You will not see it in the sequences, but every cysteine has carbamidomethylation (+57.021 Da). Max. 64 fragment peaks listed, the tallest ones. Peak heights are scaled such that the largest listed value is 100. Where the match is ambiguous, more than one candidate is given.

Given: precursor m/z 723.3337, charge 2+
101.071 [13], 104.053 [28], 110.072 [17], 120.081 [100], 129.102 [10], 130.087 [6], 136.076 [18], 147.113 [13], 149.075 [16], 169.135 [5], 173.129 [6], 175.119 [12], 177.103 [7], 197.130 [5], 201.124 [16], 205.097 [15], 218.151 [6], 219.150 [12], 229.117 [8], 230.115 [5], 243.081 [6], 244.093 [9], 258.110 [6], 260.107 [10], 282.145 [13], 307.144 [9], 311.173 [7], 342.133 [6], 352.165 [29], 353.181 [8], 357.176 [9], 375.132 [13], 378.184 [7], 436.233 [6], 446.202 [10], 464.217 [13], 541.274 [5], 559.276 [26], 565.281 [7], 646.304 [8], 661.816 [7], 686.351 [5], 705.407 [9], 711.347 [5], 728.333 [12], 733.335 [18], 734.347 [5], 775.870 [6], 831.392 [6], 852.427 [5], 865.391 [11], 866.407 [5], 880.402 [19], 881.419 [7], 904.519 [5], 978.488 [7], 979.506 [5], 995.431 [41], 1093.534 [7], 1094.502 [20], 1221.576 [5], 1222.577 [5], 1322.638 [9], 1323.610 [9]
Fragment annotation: 120.081 -> imm F | 995.431 -> y9 | 352.165 -> b3 | 559.276 -> y5 | 1094.502 -> y10 | 880.402 -> y8 | 733.335 -> y7 | 201.124 -> y2-NH3 | 205.097 -> b2 | 147.113 -> y1 | 129.102 -> y1-H2O | 646.304 -> y6 | 177.103 -> a2 | 218.151 -> y2 | 130.087 -> y1-NH3
Best match: FGFVDFSSPEDAK [0.99]
Mods: none
Calculated monoisotopic mass: 1444.6511 Da
Precursor error: +1.2 ppm
Species: Gallus gallus
Measured neutral mass: 1444.653 Da
Specificity: one end was not made by the enzyme
Order taken from the database: F1-G2, P9-D11

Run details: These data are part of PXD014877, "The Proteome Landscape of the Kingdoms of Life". enzyme=trypsin. Acquisition: HCD on Q Exactive.